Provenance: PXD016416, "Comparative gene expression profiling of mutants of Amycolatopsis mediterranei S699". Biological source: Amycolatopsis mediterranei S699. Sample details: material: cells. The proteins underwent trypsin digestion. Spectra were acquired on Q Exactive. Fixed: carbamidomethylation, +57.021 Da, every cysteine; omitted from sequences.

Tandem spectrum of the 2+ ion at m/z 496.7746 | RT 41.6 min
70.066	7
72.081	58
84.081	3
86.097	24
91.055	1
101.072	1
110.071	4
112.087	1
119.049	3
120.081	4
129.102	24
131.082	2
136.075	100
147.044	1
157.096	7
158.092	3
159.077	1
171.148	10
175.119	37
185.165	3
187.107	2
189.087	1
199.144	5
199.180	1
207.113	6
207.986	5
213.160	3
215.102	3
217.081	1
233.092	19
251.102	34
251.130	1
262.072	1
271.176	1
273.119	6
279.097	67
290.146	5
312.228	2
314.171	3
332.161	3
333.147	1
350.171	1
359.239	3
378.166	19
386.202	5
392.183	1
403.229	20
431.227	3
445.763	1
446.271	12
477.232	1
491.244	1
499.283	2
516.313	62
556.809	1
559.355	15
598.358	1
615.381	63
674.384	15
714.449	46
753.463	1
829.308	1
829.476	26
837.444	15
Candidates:
- YDVVLLDR, very high, 99%
Elemental formula: C45H73N11O14; Monoisotopic mass: 991.5338 Da; Intensity explained: 78%; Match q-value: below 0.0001; Protein match: Two-component system response regulator (RAM_13340, A0A9R0U812); Position in protein: 42-49; Taxon: Amycolatopsis mediterranei; Precursor neutral mass: 991.535 Da; Order taken from the database: none
What each peak is: imm. V (72.081), imm. L/I (86.097), imm. R-NH3 (112.087), imm. Y (136.075), y1-NH3 (158.092), internal VV-CO (171.148), y1 (175.119), internal VL-CO (185.165), internal DV-CO (187.107), internal VV (199.144), internal VL (213.160), internal DV (215.102), a2 (251.102), y2-NH3 (273.119), b2 (279.097), y2 (290.146), internal VVL (312.228), internal DVV (314.171), a3 (350.171), b3 (378.166), y3-NH3 (386.202), y3 (403.229), b4 (477.232), y4-NH3 (499.283), y4 (516.313), y5-NH3 (598.358), y5 (615.381), y6 (714.449), y7 (829.476)
Another precursor seems to contribute: GVYDLSALR [z=2] - b2 (157.096), y3 (359.239), y4 (446.271), y5 (559.355), y6 (674.384), y7 (837.444)